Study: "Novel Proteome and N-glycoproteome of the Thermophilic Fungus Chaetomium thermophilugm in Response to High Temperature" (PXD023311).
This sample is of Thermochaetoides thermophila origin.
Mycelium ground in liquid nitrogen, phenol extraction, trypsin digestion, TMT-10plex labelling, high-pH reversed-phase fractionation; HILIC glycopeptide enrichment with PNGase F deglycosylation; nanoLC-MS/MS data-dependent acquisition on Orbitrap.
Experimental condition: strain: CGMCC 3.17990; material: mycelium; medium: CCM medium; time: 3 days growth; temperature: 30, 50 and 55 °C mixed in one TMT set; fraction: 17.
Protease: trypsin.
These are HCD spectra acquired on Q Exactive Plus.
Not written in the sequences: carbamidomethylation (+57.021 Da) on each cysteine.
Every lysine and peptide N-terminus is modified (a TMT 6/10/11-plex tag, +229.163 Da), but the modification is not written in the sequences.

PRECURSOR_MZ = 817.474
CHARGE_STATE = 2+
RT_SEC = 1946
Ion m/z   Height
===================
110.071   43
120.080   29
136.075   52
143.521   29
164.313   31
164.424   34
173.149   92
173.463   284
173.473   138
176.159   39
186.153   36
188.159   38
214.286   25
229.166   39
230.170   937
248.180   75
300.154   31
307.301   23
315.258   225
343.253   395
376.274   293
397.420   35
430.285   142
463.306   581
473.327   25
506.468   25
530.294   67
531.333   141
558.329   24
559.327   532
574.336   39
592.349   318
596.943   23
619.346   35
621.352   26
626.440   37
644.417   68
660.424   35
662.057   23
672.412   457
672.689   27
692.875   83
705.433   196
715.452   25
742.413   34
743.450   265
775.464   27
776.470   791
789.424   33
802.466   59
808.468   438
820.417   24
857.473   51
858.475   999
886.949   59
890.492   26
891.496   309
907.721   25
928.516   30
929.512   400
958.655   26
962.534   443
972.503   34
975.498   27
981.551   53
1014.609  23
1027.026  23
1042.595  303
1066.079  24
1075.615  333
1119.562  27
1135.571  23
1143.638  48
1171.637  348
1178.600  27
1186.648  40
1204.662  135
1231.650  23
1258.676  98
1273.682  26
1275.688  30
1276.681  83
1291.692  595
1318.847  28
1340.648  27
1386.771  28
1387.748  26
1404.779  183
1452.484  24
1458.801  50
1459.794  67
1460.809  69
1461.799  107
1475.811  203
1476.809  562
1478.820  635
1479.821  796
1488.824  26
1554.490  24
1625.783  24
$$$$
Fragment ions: cleaved tag 230.170, internal-LAD 300.154, a1 315.258, b1 343.253, y1 376.274, b2 430.285, y2 463.306, a3 531.333, b3 559.327, y3-H2O 574.336, y3 592.349, a4 644.417, b4 672.412, y4 705.433, a5 715.452, b5 743.450, y5 776.470, parent-H2O^2 808.468, b6 858.475, y6 891.496, b7 929.512, y7 962.534, b8 1042.595, y8 1075.615, a9 1143.638, b9 1171.637, y9-H2O 1186.648, y9 1204.662, b10 1258.676, y10-H2O 1273.682, y10 1291.692
Best match: LSELADALESK
Certainty: 99%
Could also be: none
Modified residues: only the fixed ones | Share of listed intensity explained: 66% | Backbone bonds with an ion: 10 of 10 | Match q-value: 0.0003 | Protein match: Protein transport protein SEC31 (CTHT_0002660, G0RZE3) | Location: 1187-1197 | Taxon: Chaetomium thermophilum | Order not fixed by the main ion series: none